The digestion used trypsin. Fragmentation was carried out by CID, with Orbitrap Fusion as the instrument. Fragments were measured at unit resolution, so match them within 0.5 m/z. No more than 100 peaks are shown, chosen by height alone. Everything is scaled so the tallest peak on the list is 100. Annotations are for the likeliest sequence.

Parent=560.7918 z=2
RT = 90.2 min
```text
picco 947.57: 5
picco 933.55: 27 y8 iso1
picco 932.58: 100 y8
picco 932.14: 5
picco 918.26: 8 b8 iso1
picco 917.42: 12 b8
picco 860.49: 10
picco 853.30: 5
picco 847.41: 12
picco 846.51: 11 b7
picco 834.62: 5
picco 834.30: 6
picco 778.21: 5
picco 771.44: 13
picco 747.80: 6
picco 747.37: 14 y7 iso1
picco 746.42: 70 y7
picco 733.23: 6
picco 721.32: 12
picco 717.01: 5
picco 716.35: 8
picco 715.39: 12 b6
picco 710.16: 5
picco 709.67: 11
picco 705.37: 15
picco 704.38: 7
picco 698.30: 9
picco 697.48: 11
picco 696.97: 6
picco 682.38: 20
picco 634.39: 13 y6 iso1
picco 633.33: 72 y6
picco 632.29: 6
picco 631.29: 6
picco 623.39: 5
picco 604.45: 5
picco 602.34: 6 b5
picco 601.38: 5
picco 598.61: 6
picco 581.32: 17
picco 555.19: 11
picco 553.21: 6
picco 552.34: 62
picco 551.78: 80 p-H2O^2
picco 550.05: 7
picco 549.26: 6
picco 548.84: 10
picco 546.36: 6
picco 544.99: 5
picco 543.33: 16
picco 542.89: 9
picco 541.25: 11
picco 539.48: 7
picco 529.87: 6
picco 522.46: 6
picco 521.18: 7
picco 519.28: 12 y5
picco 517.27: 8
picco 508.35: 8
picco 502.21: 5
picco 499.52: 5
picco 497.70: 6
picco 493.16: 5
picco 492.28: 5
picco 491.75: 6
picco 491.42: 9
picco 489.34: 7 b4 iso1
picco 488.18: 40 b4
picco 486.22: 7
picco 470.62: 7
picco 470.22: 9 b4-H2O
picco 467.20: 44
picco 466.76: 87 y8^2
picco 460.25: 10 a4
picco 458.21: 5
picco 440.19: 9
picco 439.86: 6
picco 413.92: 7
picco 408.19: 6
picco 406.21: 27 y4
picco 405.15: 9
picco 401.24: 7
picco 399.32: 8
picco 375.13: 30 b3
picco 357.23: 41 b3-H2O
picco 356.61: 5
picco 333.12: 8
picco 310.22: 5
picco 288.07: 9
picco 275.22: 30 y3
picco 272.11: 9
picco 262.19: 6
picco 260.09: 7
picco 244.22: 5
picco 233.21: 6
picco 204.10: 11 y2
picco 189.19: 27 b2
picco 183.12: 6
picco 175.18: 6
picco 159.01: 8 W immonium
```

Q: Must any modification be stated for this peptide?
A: No, none to report.

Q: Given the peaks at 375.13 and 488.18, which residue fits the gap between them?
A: The residue matching the gap of 113.05 is leucine or isoleucine (L/I), residue mass 113.08.

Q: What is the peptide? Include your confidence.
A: STWINLMAGK [99%]